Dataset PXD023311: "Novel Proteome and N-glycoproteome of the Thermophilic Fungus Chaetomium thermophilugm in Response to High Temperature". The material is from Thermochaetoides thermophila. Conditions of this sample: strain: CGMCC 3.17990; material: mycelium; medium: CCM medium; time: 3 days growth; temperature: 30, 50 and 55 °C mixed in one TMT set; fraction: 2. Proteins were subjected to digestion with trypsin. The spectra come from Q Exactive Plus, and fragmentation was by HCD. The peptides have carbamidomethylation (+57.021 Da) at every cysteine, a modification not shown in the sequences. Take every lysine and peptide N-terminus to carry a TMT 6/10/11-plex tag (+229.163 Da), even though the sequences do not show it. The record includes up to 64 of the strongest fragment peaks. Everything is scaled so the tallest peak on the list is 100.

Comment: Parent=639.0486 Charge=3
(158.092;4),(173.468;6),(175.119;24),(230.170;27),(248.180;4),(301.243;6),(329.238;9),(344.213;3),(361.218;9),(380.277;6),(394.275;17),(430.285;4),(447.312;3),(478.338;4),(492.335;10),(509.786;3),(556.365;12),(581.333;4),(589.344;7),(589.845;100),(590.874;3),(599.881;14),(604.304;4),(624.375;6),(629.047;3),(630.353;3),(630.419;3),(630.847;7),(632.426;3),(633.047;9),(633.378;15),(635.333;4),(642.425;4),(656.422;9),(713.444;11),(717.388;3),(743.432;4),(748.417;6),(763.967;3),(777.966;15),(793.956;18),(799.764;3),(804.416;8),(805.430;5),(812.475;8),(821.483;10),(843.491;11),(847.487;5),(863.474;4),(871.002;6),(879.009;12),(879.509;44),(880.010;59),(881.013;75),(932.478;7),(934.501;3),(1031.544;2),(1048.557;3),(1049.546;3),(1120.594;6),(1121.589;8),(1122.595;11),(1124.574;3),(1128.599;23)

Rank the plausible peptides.
VTKPVQSINESVR (99%)

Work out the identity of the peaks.
175.119 y(1)
361.218 y(3)
604.304 y(5)
717.388 y(6)
804.416 y(7)
932.478 y(8)
1031.544 y(9)
1128.599 y(10)
743.432 y(11)(2+)
793.956 y(12)(2+)
329.238 b(1)
430.285 b(2)
394.275 b(3)(2+)
492.335 b(5)(2+)
556.365 b(6)(2+)
599.881 b(7)(2+)
656.422 b(8)(2+)
713.444 b(9)(2+)
777.966 b(10)(2+)
821.483 b(11)(2+)
158.092 y(1)-NH3
590.874 b(7)-H2O(2+)
812.475 b(11)-H2O(2+)
301.243 a(1)
633.047 parent-H2O(3+)
633.378 parent-NH3(3+)
230.170 cleaved tag